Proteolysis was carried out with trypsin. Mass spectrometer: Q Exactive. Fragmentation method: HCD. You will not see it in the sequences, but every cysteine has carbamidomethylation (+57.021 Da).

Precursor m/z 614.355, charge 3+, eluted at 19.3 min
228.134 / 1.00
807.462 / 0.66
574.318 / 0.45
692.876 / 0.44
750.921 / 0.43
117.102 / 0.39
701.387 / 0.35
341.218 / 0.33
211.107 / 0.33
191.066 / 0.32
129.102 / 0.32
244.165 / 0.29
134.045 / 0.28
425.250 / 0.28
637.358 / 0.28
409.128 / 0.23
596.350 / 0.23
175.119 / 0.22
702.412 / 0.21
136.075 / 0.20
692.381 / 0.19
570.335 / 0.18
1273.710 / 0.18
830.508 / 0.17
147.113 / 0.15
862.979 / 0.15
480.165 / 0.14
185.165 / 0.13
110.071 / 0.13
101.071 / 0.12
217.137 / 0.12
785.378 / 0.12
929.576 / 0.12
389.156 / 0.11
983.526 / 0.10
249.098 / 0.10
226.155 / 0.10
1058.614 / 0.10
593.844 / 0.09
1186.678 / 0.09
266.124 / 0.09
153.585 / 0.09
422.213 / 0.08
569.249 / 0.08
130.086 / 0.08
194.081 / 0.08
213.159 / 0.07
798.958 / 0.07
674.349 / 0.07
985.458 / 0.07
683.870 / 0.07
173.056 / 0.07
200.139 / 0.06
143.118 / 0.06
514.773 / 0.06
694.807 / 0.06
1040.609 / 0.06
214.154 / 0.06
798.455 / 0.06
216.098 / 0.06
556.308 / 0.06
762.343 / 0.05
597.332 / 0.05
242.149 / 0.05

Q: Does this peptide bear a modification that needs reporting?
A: No, there is none to report.

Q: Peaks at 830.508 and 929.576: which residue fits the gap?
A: Measured gap 99.068 versus residue mass 99.068: a match to valine (V).

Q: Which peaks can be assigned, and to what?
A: y1+ +K at 147.113 | y6+ at 574.318 | y7+ +K at 702.412 | y8+ +K at 830.508 | y9+ +V at 929.576 | y10+ +E at 1058.614 | y12+ +GA at 1186.678 | y12++ at 593.844 | y13+ +S at 1273.710 | y13++ at 637.358 | y14++ +Q at 701.387 | y15++ +V at 750.921 | y16++ +L at 807.462 | b2+ +VQ at 228.134 | b3+ +L at 341.218 | y1-H2O+ at 129.102 | y1-NH3+ at 130.086 | y6-H2O+ at 556.308 | y10-H2O+ at 1040.609 | y14-H2O++ at 692.381 | y14-NH3++ at 692.876 | y16-NH3++ at 798.958 | y17-NH3++ at 862.979 | b2-NH3+ at 211.107 | a2+ at 200.139 | internal-LV-CO at 185.165 | internal-LV at 213.159 | internal-QL-CO at 214.154 | internal-QS at 216.098 | internal-KP at 226.155 | internal-QL at 242.149 | immonium Q at 101.071

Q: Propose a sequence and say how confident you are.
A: VQLVQSGAEVKKPGSSVK [very strong, 99%]

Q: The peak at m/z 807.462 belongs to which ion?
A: The ion observed at m/z 807.462 is y16++. It represents the last 16 residues (LVQSGAEVKKPGSSVK), charge 2+.

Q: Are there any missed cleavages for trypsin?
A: n = 1; after K11.